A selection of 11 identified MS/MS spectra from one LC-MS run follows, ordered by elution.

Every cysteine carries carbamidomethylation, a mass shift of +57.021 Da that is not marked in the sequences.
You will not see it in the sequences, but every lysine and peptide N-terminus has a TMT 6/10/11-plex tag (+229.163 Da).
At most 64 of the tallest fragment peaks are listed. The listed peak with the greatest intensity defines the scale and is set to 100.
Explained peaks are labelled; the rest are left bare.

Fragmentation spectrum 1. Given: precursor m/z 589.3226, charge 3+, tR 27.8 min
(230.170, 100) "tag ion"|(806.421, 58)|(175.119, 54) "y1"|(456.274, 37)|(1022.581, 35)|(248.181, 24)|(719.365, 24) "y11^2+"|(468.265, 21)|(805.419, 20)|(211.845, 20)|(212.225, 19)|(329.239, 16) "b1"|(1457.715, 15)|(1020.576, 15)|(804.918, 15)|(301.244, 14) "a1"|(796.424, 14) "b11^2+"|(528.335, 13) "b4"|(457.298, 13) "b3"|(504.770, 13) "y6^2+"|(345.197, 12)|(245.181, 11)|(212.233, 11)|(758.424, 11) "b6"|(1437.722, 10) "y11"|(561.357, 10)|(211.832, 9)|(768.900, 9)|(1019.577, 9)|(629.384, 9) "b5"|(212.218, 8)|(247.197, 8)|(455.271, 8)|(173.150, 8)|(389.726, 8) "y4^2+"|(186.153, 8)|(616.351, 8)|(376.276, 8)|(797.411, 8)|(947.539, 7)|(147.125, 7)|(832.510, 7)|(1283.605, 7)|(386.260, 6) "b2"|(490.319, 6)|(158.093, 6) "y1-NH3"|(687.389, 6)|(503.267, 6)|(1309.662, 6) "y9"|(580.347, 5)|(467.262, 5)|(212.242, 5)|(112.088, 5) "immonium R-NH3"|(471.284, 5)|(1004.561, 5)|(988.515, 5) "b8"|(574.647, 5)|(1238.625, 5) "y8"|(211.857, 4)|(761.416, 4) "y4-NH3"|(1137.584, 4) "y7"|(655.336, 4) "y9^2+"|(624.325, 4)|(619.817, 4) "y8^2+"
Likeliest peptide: VGAATETEMKDR (prob. 99%)
Further peaks fit a co-eluting peptide: DTGLANK, charge 2, m/z 588.85; its peaks: y1 376.276, y2 490.319, b3 503.267, y3 561.357, b4 616.351, b5 687.389, y6 832.510

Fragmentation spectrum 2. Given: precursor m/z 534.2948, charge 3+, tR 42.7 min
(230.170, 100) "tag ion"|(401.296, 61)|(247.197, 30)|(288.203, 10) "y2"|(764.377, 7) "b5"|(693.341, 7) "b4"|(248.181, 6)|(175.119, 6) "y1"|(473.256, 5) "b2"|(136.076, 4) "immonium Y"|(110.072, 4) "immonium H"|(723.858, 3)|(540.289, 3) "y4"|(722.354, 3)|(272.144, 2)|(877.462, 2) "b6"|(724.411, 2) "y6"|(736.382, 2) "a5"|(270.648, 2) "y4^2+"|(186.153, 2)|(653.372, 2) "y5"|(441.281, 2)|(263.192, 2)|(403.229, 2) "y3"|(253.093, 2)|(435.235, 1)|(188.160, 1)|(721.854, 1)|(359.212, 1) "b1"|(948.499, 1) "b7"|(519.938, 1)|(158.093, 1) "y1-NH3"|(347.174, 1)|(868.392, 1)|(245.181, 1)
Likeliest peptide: ENYGALAIHDIR (prob. 99%)

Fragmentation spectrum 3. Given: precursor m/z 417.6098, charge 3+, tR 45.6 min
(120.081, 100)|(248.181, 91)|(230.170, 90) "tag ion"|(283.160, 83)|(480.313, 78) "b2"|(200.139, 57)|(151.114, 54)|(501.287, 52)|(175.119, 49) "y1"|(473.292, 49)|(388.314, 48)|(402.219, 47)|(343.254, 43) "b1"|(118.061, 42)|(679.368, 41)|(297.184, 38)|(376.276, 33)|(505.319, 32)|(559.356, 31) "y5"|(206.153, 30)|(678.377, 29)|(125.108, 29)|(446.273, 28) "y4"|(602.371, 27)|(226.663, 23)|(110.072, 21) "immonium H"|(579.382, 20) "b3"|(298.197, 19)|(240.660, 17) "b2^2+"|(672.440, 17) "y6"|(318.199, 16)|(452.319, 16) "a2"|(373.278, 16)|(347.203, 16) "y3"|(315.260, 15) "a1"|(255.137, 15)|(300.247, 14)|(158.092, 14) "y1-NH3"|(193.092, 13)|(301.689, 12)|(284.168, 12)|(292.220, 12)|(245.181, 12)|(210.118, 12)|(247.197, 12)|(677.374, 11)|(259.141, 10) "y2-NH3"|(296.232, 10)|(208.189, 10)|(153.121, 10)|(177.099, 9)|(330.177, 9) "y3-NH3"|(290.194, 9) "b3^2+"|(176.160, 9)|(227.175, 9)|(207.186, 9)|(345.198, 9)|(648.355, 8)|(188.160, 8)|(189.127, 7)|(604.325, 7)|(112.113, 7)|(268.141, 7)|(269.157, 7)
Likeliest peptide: LHVLLVATR (prob. 99%)

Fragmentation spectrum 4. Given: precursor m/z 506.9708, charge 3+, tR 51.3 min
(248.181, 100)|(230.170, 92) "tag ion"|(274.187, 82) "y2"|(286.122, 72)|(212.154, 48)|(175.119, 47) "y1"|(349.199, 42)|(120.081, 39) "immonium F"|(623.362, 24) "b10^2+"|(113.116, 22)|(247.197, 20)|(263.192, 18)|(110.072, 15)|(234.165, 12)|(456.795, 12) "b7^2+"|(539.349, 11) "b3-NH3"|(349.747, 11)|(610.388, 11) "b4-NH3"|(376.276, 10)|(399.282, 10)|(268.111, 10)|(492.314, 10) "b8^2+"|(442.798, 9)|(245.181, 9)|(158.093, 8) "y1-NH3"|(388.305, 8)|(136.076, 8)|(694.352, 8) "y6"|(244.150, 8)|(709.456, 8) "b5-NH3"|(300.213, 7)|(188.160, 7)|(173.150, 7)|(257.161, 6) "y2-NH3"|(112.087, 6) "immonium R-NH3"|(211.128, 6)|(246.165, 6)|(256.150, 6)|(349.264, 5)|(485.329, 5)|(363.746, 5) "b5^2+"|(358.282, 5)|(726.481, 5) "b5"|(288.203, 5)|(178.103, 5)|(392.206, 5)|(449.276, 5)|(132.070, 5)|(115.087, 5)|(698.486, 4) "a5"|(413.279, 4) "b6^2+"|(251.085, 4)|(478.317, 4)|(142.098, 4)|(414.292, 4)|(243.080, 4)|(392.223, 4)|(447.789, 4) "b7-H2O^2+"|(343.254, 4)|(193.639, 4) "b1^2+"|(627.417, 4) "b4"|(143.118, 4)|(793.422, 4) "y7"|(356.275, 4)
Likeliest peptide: RLGAVVSAFDVR (prob. 99%)

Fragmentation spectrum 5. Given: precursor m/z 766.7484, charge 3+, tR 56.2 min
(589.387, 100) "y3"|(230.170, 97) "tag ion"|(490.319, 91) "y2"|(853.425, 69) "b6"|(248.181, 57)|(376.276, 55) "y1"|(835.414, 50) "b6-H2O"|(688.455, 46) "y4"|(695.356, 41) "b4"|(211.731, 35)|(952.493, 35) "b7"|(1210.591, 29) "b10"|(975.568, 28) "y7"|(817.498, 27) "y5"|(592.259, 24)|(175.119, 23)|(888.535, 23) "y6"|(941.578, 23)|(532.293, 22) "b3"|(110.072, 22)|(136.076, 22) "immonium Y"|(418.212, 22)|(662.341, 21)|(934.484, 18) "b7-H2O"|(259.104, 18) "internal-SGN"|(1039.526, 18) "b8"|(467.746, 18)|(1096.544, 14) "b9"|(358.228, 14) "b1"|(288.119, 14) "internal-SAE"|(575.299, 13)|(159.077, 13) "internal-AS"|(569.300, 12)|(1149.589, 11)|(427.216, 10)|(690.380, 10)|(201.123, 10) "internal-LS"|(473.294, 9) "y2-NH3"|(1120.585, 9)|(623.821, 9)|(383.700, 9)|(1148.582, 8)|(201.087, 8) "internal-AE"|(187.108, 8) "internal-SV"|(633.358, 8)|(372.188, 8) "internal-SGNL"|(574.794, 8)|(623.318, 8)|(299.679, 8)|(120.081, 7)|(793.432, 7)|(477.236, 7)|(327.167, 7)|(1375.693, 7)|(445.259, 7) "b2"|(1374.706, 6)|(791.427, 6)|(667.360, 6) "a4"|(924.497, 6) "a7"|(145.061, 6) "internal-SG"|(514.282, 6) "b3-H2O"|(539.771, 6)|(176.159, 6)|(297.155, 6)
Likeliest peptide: QSSYASVSGNLSAEVVNK (prob. 99%)

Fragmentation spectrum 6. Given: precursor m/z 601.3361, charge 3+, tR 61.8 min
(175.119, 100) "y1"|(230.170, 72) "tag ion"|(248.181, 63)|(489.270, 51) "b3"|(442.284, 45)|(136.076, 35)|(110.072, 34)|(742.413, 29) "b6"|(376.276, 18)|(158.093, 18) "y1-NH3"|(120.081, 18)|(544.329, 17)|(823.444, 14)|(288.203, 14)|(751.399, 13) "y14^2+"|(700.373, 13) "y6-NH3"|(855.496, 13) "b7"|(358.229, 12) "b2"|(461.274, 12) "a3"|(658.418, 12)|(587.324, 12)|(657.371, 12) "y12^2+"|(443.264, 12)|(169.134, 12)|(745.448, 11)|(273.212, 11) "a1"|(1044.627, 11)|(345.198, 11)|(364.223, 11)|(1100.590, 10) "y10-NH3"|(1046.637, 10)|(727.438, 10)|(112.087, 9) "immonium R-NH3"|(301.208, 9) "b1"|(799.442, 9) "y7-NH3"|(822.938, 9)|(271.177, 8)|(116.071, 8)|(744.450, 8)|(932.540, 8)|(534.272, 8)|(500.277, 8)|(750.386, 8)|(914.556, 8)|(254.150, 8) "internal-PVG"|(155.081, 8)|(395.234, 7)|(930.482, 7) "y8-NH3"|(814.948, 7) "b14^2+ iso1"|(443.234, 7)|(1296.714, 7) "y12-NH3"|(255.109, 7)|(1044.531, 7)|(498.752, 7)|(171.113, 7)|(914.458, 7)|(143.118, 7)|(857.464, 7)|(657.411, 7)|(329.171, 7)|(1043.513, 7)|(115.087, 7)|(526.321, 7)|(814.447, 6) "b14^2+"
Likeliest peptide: AGMPVGLMVTLRGDR (prob. 90%)

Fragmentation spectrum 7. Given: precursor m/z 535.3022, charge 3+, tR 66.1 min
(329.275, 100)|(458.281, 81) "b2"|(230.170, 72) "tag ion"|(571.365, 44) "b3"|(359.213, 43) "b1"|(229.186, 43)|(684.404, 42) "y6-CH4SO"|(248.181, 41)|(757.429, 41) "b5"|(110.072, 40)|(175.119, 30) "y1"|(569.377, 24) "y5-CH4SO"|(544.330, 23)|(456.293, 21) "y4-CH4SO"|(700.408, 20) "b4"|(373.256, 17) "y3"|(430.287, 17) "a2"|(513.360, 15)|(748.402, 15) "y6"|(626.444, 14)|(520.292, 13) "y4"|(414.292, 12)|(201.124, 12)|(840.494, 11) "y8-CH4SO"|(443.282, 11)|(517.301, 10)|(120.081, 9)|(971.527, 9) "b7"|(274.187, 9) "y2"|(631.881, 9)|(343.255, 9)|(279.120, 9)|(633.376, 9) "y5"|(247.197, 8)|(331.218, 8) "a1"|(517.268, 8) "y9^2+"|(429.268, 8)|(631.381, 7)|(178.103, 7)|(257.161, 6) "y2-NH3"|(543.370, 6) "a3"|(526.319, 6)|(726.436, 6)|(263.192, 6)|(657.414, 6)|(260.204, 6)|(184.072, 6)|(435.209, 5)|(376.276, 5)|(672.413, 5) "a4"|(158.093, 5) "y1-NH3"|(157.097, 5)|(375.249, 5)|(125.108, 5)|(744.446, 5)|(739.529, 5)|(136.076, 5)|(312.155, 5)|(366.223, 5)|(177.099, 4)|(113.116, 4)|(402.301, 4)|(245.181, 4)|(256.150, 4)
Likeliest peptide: EVIEGVDLM[+15.9949]VVR (prob. 99%)

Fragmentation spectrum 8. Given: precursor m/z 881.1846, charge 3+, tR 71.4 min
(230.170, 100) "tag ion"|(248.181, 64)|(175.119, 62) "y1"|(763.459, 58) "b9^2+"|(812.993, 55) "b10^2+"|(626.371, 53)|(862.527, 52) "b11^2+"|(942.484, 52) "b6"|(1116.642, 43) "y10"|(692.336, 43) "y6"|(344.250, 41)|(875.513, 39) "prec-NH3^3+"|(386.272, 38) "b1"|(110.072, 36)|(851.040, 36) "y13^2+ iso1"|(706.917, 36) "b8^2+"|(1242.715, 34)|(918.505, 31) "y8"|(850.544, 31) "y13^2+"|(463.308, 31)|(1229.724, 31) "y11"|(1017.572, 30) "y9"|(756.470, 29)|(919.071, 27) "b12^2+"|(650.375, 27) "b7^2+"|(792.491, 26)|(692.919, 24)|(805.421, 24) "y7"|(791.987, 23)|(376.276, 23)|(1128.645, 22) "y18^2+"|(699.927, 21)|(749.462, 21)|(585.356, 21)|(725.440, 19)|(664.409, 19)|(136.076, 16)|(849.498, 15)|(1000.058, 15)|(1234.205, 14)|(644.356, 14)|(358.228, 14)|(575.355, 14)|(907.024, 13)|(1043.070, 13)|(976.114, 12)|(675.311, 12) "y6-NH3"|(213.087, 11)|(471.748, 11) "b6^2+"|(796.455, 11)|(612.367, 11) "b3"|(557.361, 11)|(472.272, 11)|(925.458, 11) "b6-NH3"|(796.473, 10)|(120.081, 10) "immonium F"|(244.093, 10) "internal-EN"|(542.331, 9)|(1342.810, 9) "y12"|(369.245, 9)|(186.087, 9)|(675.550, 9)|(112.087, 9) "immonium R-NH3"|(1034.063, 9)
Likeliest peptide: RPENTDKLIVVILPSFGER (prob. 99%)

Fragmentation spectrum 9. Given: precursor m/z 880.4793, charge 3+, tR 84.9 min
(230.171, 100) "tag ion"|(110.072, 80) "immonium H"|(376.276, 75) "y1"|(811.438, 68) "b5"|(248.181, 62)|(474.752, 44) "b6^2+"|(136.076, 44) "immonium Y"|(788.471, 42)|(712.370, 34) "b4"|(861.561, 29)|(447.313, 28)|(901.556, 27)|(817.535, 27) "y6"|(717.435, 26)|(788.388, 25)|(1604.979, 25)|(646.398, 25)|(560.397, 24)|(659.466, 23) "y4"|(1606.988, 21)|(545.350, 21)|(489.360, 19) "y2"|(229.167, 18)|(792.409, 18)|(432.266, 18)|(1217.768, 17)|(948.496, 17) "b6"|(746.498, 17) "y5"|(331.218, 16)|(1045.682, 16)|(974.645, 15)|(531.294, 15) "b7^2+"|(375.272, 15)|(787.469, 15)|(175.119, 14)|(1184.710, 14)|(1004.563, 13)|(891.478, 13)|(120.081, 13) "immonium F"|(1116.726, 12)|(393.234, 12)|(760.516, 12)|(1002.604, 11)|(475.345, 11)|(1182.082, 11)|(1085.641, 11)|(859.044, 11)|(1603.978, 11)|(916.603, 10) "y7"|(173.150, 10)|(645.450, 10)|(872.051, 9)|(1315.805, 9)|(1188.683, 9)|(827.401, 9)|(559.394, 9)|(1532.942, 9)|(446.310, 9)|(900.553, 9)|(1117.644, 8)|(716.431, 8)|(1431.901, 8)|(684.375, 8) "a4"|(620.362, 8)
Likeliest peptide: MFGFVHLYNGQEAVASGIIK (prob. 90%)

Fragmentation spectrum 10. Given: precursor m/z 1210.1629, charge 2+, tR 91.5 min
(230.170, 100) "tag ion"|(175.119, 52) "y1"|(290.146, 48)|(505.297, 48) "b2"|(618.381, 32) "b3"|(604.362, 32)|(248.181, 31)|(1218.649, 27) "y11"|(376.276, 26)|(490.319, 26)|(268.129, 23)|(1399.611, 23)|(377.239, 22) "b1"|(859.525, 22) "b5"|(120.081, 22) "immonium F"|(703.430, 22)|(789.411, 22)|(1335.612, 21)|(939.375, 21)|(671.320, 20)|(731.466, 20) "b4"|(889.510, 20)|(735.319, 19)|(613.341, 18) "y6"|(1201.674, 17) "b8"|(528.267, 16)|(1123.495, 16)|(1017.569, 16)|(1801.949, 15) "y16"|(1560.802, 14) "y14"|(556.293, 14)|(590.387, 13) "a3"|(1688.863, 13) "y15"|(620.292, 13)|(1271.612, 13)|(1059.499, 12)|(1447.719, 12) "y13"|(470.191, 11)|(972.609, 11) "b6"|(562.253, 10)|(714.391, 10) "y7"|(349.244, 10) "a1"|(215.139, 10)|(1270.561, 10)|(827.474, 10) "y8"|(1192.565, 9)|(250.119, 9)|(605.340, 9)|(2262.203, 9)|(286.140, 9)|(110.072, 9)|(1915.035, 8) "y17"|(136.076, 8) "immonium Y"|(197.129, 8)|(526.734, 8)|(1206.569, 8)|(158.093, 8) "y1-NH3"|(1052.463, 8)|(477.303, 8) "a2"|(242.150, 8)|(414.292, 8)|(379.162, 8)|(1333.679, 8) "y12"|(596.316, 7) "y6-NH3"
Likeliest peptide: FQILQLNDVYEITPVQGGR (prob. 99%)

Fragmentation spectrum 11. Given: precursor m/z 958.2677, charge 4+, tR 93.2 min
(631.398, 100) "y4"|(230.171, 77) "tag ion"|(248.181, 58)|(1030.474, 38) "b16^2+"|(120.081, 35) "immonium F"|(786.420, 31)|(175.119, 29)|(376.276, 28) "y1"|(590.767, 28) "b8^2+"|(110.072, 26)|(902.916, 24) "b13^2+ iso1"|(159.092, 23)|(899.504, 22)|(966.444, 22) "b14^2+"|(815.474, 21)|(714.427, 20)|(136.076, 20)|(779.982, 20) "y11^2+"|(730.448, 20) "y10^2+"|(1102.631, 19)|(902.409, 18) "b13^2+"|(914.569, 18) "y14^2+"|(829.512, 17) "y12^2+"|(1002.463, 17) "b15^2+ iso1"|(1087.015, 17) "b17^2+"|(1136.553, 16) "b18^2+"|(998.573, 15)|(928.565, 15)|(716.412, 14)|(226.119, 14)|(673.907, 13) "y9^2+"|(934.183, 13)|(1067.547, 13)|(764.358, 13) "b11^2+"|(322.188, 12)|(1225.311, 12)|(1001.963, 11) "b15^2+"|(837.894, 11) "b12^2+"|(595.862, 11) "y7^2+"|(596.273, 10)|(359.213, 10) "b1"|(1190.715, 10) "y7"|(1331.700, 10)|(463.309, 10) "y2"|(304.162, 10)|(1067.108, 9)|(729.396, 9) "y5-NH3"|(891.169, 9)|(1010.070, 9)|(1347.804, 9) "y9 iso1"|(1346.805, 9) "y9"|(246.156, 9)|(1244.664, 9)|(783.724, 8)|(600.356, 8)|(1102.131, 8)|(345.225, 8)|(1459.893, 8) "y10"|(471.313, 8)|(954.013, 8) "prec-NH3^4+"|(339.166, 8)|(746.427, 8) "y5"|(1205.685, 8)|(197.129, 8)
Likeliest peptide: EACGFRDDFSLFEQAGIVVLGVSKDPASK (prob. 99%)

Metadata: organism=Synechococcus elongatus PCC 7942 = FACHB-805. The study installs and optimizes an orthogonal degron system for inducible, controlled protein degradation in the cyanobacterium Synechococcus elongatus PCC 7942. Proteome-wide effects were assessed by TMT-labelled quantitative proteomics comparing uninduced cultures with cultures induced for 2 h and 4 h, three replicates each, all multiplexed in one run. Experimental condition: strain: PCC 7942; method: TMT labelling, nanoLC-MS/MS Q Exactive HF-X, HCD DDA; mixed conditions: uninduced, 2 h induced, 4 h induced degron system (3 replicates each). The enzyme used for digestion was trypsin.